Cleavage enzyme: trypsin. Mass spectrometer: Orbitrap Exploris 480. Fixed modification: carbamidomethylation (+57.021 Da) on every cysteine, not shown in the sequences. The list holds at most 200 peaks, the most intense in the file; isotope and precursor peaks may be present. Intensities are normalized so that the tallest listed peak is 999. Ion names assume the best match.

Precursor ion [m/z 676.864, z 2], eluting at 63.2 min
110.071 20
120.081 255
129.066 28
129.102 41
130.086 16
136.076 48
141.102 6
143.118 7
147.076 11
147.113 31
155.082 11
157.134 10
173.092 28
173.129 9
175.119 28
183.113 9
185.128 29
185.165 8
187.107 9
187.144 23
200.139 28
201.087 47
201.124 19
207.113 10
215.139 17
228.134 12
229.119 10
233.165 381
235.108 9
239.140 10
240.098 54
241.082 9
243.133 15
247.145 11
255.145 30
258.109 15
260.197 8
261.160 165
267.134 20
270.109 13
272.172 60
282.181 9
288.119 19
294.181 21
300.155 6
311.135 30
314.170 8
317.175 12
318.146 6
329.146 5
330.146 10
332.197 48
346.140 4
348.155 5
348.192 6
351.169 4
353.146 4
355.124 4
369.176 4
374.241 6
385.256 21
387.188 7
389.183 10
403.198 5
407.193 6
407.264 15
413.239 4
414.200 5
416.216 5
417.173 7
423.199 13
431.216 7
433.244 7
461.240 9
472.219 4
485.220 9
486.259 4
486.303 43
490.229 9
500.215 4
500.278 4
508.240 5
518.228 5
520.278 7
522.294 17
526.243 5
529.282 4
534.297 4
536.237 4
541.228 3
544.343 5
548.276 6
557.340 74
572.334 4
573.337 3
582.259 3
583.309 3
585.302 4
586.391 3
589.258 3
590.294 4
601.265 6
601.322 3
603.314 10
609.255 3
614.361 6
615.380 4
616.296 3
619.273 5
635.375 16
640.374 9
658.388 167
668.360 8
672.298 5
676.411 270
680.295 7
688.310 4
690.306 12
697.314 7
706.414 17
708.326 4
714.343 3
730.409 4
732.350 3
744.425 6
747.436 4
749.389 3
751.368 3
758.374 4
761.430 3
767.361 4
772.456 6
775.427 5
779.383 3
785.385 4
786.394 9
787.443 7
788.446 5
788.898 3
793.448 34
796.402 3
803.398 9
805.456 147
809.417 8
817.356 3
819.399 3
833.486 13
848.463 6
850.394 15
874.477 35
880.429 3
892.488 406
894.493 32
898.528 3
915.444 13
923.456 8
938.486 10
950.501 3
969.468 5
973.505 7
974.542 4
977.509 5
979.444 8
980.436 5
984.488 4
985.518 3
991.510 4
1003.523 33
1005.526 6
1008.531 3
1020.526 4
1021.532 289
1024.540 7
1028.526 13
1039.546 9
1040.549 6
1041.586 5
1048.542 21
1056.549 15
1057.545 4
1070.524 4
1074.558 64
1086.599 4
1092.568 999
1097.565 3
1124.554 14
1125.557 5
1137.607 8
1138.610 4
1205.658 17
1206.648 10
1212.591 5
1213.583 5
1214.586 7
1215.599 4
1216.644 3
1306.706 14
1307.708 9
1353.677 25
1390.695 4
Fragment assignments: 175.119 [y1]; 272.172 [y2]; 385.256 [y3]; 486.303 [y4]; 557.340 [y5]; 658.388 [y6]; 805.456 [y7]; 892.488 [y8]; 1021.532 [y9]; 1092.568 [y10]; 1205.658 [y11]; 261.160 [b2]; 332.197 [b3]; 461.240 [b4]; 548.276 [b5]; 255.145 [y2-17]; 640.374 [y6-18]; 787.443 [y7-18]; 874.477 [y8-18]; 1003.523 [y9-18]; 1074.558 [y10-18]; 233.165 [a2]; 433.244 [a4]; 520.278 [a5]; 155.082 [internal TA-18]; 157.134 [internal IA-28]; 173.092 [internal TA]; 185.128 [internal IA]; 187.144 [internal TI-28]; 201.087 [internal AE]; 207.113 [internal SF-28]; 215.139 [internal TI]; 235.108 [internal SF]; 270.109 [internal AES-18]; 288.119 [internal AES]; 314.170 [internal IAE]; 407.193 [internal SFTA]; 120.081 [Imm-F]; 788.446 [y7-18 13C]
What it could be: {"FIAESFTATIPR": "99%"}
Elemental formula: C63H97N15O18
Cleavage: one end was not made by the enzyme